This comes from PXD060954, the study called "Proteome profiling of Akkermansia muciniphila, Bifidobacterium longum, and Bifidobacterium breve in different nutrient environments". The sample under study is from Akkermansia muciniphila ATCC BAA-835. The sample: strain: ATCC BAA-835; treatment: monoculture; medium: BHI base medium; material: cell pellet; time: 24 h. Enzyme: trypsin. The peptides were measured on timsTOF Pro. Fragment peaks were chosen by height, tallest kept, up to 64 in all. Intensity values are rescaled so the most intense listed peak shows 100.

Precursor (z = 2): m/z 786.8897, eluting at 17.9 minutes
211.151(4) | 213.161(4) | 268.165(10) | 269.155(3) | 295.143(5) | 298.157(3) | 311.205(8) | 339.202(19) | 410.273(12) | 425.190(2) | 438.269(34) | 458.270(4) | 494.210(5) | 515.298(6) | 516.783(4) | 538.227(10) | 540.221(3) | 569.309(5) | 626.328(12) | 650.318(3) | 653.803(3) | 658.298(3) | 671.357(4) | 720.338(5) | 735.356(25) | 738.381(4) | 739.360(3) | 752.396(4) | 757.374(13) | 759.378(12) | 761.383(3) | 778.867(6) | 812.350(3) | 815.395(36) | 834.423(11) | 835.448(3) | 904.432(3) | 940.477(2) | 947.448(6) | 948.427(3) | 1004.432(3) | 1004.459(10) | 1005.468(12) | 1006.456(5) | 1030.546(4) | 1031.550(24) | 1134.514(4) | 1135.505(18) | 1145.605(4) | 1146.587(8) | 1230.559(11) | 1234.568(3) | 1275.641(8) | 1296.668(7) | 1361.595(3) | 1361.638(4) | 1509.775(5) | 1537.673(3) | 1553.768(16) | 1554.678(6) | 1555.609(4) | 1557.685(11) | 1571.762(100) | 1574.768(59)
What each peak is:
458.270  y4
759.378  y7
947.448  y9
1004.459  y10
1135.505  y11
1234.568  y12
268.165  b3
339.202  b4
438.269  b5
569.309  b6
626.328  b7
757.374  b8
752.396  y8-CH4SO
739.360  b8-H2O
311.205  a4
410.273  a5
1005.468  y10 isotope
Candidates, best first:
#1 GPIAVMGMGPM(ox)GPVSR: 0.98
Calculated mass: 1571.7622 Da; Matched intensity: 29%; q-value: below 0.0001; From protein: 3-dehydroquinate dehydratase (Amuc_1495, B2UL44); Observed mass: 1571.765 Da